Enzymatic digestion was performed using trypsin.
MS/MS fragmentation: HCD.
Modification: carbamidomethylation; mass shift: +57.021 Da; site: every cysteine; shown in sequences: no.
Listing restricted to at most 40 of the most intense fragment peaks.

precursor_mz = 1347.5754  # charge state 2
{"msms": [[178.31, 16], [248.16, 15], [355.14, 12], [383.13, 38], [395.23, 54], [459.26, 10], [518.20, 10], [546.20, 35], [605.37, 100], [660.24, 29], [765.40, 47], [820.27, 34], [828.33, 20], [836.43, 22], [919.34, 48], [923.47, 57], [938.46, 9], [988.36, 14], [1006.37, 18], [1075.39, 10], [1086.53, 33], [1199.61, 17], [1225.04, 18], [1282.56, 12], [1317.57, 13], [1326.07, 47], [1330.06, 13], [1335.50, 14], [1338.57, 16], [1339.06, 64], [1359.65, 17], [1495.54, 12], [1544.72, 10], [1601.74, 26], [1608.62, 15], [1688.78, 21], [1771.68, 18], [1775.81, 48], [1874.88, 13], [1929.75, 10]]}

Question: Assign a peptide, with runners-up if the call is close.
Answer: [+43.0058]-SDHYNCVSSGGQCLYSACPIFTK
ID confidence: high

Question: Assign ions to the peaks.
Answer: 248.16: y_2; 355.14: a_3; 383.13: b_3; 395.23: y_3; 459.26: internal PIFT; 518.20: a_4; 546.20: b_4; 605.37: y_5; 660.24: b_5; 765.40: y_6; 820.27: b_6; 836.43: y_7; 919.34: b_7; 923.47: y_8; 988.36: b_8-H2O; 1006.37: b_8; 1075.39: b_9-H2O; 1086.53: y_9; 1199.61: y_10; 1225.04: y_21++; 1282.56: y_22++; 1335.50: b_12; 1338.57: prec-H2O++; 1339.06: prec-NH3++; 1359.65: y_11; 1495.54: b_13; 1544.72: y_13; 1601.74: y_14; 1608.62: b_14; 1688.78: y_15; 1771.68: b_15; 1775.81: y_16; 1874.88: y_17; 1929.75: b_17

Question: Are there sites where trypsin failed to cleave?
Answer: No, none.

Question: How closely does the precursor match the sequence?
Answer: m/z (calc) = 1347.5727; error = +2.0 ppm.

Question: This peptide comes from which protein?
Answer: Beta-defensin 1 (DEFB1, P60022), residues 32 to 54.

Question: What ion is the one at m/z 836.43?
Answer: The peak at m/z 836.43 comes from y_7, that is, the last 7 residues (ACPIFTK), charge 1+.